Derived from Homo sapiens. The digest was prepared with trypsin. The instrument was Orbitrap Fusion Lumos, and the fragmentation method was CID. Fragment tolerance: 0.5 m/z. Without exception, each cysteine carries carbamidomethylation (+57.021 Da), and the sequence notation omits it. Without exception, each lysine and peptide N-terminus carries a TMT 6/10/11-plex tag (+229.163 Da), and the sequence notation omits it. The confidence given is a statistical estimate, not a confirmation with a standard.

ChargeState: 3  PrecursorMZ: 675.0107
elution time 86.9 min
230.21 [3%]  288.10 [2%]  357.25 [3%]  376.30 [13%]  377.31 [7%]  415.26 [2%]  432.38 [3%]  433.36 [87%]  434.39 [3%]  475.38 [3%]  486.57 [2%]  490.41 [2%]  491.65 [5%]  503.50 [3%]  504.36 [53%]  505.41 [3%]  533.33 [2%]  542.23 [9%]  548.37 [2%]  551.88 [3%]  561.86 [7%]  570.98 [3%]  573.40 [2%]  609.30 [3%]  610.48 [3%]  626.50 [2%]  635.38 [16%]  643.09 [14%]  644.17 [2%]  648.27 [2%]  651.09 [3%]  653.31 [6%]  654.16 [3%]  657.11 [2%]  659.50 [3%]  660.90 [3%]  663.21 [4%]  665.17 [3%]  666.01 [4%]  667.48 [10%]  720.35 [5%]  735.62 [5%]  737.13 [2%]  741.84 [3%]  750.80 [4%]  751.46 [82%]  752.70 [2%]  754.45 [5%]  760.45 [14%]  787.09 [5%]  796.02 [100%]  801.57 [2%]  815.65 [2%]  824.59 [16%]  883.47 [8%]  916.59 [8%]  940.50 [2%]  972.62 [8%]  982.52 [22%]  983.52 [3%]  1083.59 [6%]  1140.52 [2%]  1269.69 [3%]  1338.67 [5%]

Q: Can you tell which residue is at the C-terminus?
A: K (lysine).

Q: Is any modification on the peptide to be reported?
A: No modifications to list.

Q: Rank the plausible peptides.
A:
* NNDFYVTGESYAGK, 99%

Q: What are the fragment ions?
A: y1 = 376.30; y2 = 433.36; y2 isotope = 434.39; y3 = 504.36; y3 isotope = 505.41; b7-H2O 2+ = 533.33; b7 2+ = 542.23; b3 = 573.40; b9 2+ = 635.38; y4 = 667.48; b4 = 720.35; b11-H2O 2+ = 751.46; y5 = 754.45; b11 2+ = 760.45; b12 2+ = 796.02; b13 2+ = 824.59; y7 = 940.50; b6 = 982.52; b6 isotope = 983.52; b7 = 1083.59; b9 = 1269.69; b10-H2O = 1338.67

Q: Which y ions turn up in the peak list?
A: y1, y2, y3, y4, y5 and y7.